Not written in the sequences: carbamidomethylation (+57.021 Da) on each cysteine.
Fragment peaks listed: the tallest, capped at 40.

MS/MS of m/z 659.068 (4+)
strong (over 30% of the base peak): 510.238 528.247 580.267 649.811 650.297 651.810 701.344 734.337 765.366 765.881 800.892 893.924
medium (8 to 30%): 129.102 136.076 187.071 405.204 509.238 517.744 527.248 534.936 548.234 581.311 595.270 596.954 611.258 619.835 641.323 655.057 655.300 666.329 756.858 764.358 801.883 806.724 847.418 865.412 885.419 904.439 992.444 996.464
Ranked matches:
1. SEKPEYIGEAQVLQMHSSQNTEK, probable, 90%
Elemental formula: C111H177N31O41S; Calculated mass: 2632.2439 Da; Bonds covered: 8 of 22; Residues whose order the peaks leave open: S1-Y6, Q14-K23
Fragment matches:
595.270  y10++
651.810  y11++
701.344  y12++
765.366  y13++
800.892  y14++
865.412  y15++
893.924  y16++
734.337  b6
847.418  b7
904.439  b8
666.329  b12++
129.102  y1-H2O
756.858  y13-NH3++
885.419  y16-NH3++
187.071  internal GE
136.076  imm(Y)

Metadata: Experimental condition: run type: standard. Fragmentation type: HCD. The sample consists of synthetic peptides.